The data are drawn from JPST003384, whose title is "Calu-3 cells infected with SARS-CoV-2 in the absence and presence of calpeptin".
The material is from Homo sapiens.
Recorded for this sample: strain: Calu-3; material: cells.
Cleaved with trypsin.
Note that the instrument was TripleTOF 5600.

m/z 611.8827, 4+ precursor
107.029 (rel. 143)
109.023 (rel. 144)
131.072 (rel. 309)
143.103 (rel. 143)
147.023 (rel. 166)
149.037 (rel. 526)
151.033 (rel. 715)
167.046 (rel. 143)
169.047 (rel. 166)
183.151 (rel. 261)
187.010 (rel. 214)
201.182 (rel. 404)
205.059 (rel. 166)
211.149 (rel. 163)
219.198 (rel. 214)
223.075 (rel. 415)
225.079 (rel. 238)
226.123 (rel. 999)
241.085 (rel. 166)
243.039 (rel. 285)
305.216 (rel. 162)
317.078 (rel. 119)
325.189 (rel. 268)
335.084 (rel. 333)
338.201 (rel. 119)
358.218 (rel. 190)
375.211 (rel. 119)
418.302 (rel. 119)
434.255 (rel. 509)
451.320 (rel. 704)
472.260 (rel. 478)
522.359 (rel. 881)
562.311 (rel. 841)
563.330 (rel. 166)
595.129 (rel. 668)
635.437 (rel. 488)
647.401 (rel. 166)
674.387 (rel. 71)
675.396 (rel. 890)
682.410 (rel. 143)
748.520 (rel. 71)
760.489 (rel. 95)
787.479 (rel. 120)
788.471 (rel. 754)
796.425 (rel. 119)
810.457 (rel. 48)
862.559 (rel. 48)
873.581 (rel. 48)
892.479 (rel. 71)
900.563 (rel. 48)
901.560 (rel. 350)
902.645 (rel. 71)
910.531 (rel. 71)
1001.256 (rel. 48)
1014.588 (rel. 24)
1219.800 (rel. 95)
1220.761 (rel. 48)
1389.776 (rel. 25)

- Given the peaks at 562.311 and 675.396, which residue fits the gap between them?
  The gap equals 113.085 and corresponds to leucine or isoleucine (L/I), which has a residue mass of 113.084.

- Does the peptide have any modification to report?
  Yes, it carries an iTRAQ 8-plex tag on the N-terminus and an iTRAQ 8-plex tag on K16.

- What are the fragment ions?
  y1 at 451.320 | y2 at 522.359 | y3 at 635.437 | y4 at 748.520 | y5 at 862.559 | b1 at 434.255 | b2 at 562.311 | b3 at 675.396 | b4 at 788.471 | b5 at 901.560 | a3 at 647.401 | a4 at 760.489

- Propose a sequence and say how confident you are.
  #1 (itraq8)-EQLIIPQVPLFNILAK(itraq8) 0.99

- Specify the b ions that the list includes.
  b1, b2, b3, b4 and b5.

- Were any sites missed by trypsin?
  There are none.

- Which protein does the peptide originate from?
  Ubiquitin carboxyl-terminal hydrolase 39 (USP39, Q53GS9), residues 406 to 421.